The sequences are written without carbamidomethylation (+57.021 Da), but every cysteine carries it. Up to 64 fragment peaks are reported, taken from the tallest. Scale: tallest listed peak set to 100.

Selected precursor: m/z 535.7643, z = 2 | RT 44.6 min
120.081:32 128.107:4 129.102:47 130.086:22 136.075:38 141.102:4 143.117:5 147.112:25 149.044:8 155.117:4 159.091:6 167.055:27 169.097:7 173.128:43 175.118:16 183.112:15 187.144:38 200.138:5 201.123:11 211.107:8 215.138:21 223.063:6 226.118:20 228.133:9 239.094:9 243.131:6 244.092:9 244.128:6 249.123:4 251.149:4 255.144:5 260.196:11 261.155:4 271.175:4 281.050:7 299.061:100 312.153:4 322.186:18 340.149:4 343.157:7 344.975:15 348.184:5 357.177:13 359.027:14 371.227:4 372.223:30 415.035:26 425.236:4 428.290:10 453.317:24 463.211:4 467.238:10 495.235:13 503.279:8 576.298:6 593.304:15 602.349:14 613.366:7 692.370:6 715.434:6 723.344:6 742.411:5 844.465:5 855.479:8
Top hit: [Gln->pyro-Glu]-QVFHIDSNK 0.99
PTMs: cyclisation to pyroglutamate on the N-terminus; Formula: C48H71N13O15; Precursor error: -4.9 ppm; Share of listed intensity explained: 24%; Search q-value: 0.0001; Species: Mus musculus; Observed mass: 1069.514 Da
Ion assignments: immonium F = 120.081, y1-H2O = 129.102, y1-NH3 = 130.086, y1 = 147.112, a2 = 183.112, b2 = 211.107, y2-NH3 = 244.128, y2 = 261.155, y3 = 348.184, y6 2+ = 357.177, y4 = 463.211, a4 = 467.238, b4 = 495.235, y5 = 576.298, b6 = 723.344

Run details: Species of origin: Mus musculus. Conditions of this sample: material: male germ cells; fraction: fraction 2. The proteins had been digested by trypsin. How were the spectra acquired? On Q Exactive HF, using HCD.